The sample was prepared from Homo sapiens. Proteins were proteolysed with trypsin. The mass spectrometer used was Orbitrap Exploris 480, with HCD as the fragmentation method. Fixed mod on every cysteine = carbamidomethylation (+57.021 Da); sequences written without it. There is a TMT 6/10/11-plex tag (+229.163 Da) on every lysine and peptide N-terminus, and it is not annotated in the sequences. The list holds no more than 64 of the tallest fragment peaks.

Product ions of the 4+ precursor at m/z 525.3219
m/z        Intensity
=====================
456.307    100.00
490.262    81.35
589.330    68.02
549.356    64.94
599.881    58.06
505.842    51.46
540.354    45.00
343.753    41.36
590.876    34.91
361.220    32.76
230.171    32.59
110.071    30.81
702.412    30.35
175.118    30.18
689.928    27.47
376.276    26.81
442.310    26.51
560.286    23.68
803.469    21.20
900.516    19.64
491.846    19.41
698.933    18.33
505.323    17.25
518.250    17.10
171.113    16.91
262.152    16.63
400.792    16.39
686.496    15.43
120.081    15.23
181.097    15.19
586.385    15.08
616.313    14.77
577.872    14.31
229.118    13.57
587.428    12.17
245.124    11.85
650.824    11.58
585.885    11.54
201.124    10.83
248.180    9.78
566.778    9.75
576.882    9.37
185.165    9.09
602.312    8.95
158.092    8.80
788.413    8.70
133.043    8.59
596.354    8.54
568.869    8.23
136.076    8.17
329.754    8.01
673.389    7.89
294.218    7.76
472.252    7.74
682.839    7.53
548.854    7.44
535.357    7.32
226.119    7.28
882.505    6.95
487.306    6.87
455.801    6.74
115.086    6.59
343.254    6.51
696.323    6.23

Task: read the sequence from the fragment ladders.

From precursor m/z 525.3219 and charge 4+, the neutral mass comes to 2097.258 Da.

y ions: C-terminus first, starting mass water plus a proton (19.018):
y1 175.118: +156.100 = R
y2 262.152: +87.034 = S
y3 361.220: +99.068 = V
y4 490.262: +129.042 = E
y5 589.330: +99.068 = V
y6 702.412: +113.082 = L/I
y7 803.469: +101.057 = T
y8 900.516: +97.047 = P
Step from the last y ion to MH+: 1197.75 = a gap that this step does not resolve

Starting from a proton (1.007), the b series reads from the N-terminus:
b1 587.428: +586.421 = K(+229.16) with the terminal +229.16
b2 686.496: +99.068 = V

From b 686.496, y 900.516 and the neutral mass: 512.26 = a gap that this step does not resolve

From these steps alone: KV[512.26]PTLVEVSR. L = Leu or Ile.

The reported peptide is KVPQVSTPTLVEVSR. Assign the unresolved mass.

PQVST weighs 512.259, for the gap of 512.26.
The whole peptide comes to 2097.256 Da, against 2097.258 measured.

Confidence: 99%
Peak assignments: 456.307: b4^2 | 490.262: y4 | 589.330: y5 | 549.356: b6^2 | 599.881: b7^2 | 505.842: b5^2 | 540.354: b6-H2O^2 | 343.753: b2^2 | 590.876: b7-H2O^2 | 361.220: y3 | 230.171: whole tag | 702.412: y6 | 175.118: y1 | 689.928: b9-H2O^2 | 803.469: y7 | 900.516: y8 | 698.933: b9^2 | 262.152: y2 | 686.496: b2 | 229.118: int(VE) | 587.428: b1 | 245.124: y2-NH3 | 201.124: int(VE-CO) | 158.092: y1-NH3 | 294.218: b1^2 | 472.252: y4-H2O | 226.119: int(PQ) | 882.505: y8-H2O